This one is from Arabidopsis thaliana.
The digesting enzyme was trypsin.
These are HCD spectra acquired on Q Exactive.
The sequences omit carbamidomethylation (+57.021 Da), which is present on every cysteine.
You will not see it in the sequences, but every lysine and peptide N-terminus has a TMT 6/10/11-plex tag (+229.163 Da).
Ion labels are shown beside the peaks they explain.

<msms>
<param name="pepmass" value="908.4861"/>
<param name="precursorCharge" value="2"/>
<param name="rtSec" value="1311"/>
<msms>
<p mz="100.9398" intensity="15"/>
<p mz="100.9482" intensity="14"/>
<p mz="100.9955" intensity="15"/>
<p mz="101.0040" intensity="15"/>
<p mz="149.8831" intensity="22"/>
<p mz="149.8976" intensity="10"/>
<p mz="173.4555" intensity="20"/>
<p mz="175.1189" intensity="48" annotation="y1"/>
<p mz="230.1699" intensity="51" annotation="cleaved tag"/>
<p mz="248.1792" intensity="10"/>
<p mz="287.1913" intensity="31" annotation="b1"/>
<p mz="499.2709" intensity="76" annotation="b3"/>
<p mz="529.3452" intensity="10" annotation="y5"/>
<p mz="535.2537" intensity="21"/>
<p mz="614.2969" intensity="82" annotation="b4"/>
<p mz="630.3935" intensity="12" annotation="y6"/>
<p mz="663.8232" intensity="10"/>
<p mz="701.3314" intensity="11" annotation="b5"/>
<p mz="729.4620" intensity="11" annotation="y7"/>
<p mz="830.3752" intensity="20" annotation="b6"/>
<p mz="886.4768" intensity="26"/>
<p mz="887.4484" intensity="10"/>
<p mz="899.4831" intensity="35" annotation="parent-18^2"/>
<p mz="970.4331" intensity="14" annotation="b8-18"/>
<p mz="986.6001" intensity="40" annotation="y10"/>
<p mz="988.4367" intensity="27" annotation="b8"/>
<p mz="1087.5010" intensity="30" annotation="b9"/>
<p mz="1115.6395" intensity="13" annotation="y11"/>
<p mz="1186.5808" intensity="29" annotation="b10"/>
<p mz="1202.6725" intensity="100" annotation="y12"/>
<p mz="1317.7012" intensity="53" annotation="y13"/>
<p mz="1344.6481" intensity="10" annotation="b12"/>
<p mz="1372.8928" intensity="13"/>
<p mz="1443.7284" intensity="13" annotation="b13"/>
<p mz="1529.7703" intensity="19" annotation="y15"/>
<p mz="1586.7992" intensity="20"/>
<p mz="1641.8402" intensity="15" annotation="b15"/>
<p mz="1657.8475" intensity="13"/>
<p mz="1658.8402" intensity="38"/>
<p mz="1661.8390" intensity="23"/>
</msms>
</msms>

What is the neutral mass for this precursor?
1814.958 Da, calculated as (m/z − 1.00728) × 2.

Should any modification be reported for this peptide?
No, nothing to report.

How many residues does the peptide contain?
16 residues.

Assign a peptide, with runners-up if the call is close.
GPDDSEGTVVTGVVVR
Certainty: very high
Other possibilities: none found

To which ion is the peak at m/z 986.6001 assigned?
mz=986.6001; ion=y10; description=the last 10 residues (GTVVTGVVVR), charge 1+

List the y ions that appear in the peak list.
y1, y5, y6, y7, y10, y11, y12, y13 and y15.

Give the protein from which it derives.
Glutathione gamma-glutamylcysteinyltransferase 1 (PCS1, Q9S7Z3), residues 369 to 384 (shared; other genes: 1).

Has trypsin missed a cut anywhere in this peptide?
No site was missed.